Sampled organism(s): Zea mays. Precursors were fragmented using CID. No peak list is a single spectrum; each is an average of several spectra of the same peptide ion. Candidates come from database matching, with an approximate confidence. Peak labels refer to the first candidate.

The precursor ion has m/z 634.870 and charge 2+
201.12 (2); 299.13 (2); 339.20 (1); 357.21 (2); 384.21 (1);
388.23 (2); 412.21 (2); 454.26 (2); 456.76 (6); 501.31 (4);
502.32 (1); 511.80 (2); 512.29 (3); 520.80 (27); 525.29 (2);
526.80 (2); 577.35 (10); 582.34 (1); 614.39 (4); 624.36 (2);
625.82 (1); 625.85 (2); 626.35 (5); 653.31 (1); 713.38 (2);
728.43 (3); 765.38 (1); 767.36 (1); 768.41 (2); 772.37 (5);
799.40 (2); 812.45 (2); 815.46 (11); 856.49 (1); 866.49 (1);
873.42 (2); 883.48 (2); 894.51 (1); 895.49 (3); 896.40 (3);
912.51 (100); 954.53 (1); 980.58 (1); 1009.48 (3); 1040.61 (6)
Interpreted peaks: 388.23 y3+; 501.31 y4+; 614.39 y5+; 728.43 y6+; 815.46 y7+; 912.51 y8+; 456.76 y8++; 1040.61 y9+; 520.80 y9++; 577.35 y10++; 357.21 b3+; 454.26 b4+; 768.41 b7+; 980.58 b9+; 894.51 y8-H2O+; 895.49 y8-NH3+; 511.80 y9-H2O++; 512.29 y9-NH3++; 339.20 b3-H2O+; 201.12 a2+; 625.85 prec-H2O++; 626.35 prec-NH3++; 299.13 int(PSN); 412.21 int(PSNL); 525.29 int(PSNLL); 624.36 int(PSNLLV); 502.32 y4+ isotope
First choice: DIKPSNLLVNR
Conf.: high
Modifications: none
Formula: C55H97N17O17
Matched intensity: 85%
Cleavages seen: 9 of 10
Residues the ladder does not order: N10-R11